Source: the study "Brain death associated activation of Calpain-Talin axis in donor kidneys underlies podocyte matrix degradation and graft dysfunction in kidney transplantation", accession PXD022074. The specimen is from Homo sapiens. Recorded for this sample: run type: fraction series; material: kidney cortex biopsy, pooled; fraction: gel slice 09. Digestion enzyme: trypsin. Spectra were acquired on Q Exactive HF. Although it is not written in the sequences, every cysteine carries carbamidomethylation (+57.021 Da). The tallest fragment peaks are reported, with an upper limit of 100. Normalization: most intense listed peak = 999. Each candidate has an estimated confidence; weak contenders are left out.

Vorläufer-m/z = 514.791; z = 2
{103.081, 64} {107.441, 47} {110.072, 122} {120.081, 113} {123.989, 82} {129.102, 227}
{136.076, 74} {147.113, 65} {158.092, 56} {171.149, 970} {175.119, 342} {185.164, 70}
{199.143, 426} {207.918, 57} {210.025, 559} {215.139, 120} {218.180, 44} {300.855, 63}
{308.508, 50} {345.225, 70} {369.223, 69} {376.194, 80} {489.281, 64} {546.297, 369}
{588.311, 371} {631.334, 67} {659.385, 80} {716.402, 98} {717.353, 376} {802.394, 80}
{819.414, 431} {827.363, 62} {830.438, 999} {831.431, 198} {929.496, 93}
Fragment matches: y(1) (175.119), y(3) (345.225), y(5) (588.311), y(6) (717.353), y(7) (830.438), b(2) (199.143), y(1)-NH3 (158.092), a(2) (171.149)
Sequences that fit:
1) VVLENEAVR, probability 0.99
Formula: C44H77N13O15 | Intensity explained: 51% | Protein match: Coatomer subunit gamma-2 (COPG2, Q9UBF2) | Location: 480-488 | Taxon: Homo sapiens | Measured neutral mass: 1027.567 Da